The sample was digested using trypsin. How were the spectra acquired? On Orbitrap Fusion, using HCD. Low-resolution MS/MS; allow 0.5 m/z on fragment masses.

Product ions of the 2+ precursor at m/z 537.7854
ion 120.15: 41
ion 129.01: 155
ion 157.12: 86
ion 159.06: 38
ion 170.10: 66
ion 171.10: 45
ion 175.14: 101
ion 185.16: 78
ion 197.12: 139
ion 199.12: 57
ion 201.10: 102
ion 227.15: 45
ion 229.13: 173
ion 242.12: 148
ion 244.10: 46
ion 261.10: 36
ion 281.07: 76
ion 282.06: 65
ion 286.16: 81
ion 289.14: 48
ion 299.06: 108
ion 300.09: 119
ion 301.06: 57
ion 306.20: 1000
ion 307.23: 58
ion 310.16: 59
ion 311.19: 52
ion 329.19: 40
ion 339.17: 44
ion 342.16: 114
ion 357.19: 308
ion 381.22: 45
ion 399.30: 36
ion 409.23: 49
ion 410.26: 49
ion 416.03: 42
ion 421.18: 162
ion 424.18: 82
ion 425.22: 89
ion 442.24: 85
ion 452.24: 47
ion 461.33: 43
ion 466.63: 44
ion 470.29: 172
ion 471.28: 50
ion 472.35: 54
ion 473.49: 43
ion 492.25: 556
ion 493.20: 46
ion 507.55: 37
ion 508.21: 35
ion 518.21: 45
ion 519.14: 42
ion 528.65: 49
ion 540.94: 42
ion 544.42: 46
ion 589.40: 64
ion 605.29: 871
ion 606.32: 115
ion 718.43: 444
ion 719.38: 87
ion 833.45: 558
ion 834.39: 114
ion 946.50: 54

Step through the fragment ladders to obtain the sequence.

For precursor m/z 537.7854 and charge 2+: neutral mass 1073.556 Da.

For the y series, read from the C-terminus and start from water plus a proton (19.018):
y1 175.14: +156.12 = R
y2 306.20: +131.06 = M
y3 421.18: +114.98 = D
y4 492.25: +71.07 = A
y5 605.29: +113.04 = L/I
y6 718.43: +113.14 = L/I
y7 833.45: +115.02 = D
y8 946.50: +113.05 = L/I
Final y -> MH+: 128.06 = maybe K/Q, or A + G; order not shown

From a start of one proton (1.007), the b ions read from the N-terminal end:
b(n) 129.01: +128.00 = maybe K/Q, or A + G; order not shown
b(n) 242.12: +113.11 = L/I
b(n) 357.19: +115.07 = D
b(n) 470.29: +113.10 = L/I

These singly charged ions give only part of the sequence: [128.00 Da]LDLLADMR. I and L are not distinguished.

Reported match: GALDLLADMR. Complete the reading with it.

128.00 Da is GA, whose residues add up to 128.059.
The whole peptide comes to 1073.554 Da, against 1073.556 measured.

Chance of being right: 99%
Assigned peaks:
129.01	b2
157.12	y1-18
175.14	y1
242.12	b3
289.14	y2-17
306.20	y2
329.19	a4
339.17	b4-18
357.19	b4
421.18	y3
442.24	a5
452.24	b5-18
470.29	b5
471.28	b5 iso1
492.25	y4
493.20	y4 iso1
605.29	y5
606.32	y5 iso1
718.43	y6
719.38	y6 iso1
833.45	y7
834.39	y7 iso1
946.50	y8